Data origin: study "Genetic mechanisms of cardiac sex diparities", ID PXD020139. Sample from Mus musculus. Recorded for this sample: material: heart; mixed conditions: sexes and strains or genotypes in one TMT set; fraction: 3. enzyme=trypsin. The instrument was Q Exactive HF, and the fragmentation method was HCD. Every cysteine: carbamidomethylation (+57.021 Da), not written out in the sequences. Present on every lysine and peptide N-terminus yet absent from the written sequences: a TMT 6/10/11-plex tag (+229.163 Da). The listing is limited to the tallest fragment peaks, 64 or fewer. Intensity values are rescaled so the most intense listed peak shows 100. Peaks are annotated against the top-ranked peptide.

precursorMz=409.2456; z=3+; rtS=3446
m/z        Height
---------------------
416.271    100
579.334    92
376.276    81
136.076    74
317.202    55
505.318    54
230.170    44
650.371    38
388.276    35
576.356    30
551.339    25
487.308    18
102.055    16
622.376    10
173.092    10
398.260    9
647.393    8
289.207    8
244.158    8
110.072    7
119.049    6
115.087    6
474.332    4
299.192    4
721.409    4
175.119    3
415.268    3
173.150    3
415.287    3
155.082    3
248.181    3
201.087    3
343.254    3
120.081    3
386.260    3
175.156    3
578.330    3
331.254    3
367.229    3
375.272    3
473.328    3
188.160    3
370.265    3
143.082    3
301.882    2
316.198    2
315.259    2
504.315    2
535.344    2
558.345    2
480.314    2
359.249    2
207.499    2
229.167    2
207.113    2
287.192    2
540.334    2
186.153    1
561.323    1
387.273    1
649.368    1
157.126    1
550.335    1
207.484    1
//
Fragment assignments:
ion	m/z
imm E	102.055
int(AA-CO)	115.087
imm Y	136.076
int(AA)	143.082
int(AE-CO)	173.092
int(AE)	201.087
tag ion	230.170
y2-H2O 2+	244.158
a1	289.207
b1	317.202
y1-NH3	359.249
y1	376.276
a2	388.276
b2-H2O	398.260
b2	416.271
y2-H2O	487.308
y2	505.318
a3	551.339
y3-H2O	558.345
b3-H2O	561.323
y3	576.356
b3	579.334
a4	622.376
y4	647.393
b4	650.371
b5	721.409
ID: SVYAAEK
Certainty: near certain
Other possibilities: none
PTMs: only the fixed ones; Molecular formula: C50[13C]8H94N10[15N]2O16; Calculated mass: 1224.7120 Da; Precursor error: +2.4 ppm; Share of listed intensity explained: 88%; Bond coverage: 6 of 6; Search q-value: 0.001; Neutral mass: 1224.715 Da